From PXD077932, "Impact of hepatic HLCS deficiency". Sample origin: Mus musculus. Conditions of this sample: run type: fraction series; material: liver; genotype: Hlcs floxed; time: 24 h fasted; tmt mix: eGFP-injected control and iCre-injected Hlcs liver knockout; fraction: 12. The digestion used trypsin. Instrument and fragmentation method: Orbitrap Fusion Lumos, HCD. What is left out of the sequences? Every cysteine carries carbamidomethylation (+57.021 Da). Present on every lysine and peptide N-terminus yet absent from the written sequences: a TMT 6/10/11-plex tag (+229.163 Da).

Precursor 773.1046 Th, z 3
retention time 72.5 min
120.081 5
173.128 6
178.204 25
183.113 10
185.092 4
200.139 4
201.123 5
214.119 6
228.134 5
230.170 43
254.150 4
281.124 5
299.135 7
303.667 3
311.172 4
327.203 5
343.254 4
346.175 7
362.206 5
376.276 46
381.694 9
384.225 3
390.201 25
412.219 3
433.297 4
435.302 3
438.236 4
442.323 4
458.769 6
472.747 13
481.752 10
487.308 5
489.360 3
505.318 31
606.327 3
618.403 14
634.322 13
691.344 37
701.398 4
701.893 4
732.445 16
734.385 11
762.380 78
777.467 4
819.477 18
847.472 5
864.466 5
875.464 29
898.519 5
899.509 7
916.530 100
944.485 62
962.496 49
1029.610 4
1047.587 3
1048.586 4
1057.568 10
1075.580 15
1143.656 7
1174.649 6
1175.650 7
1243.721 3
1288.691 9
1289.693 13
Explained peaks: y1 = 376.276 | y2 = 505.318 | y3 = 618.403 | y4 = 732.445 | y5 = 819.477 | y6 = 916.530 | y6^2 = 458.769 | y7 = 1029.610 | y8 = 1143.656 | b1 = 390.201 | b3 = 634.322 | b4 = 691.344 | b5 = 762.380 | b6 = 875.464 | b7 = 962.496 | b8 = 1075.580 | b9 = 1174.649 | b10 = 1288.691 | y2-H2O = 487.308 | y6-H2O = 898.519 | y6-NH3 = 899.509 | b7-H2O = 944.485 | b8-H2O = 1057.568 | a1 = 362.206 | a3 = 606.327 | a5 = 734.385 | a6 = 847.472 | a8 = 1047.587 | internal-LS-CO = 173.128 | internal-LS-H2O = 183.113 | internal-PS = 185.092 | internal-NL-CO = 200.139 | internal-LS = 201.123 | internal-VN = 214.119 | internal-NL = 228.134 | internal-PSN-H2O = 281.124 | internal-PSN = 299.135 | internal-IVN = 327.203 | internal-NLPS = 412.219 | imm. F = 120.081 | cleaved tag = 230.170 | a8 M+1 = 1048.586 | b9 M+1 = 1175.650 | b10 M+1 = 1289.693
Top candidate: CPFGALSIVNLPSNLEK (prob. 99%)
PTMs: only the fixed ones; Theoretical neutral mass: 2316.2917 Da; Source protein: ATP-binding cassette sub-family E member 1 (Abce1, P61222); Taxon: Mus musculus; Order not shown by the fragments: P2-F3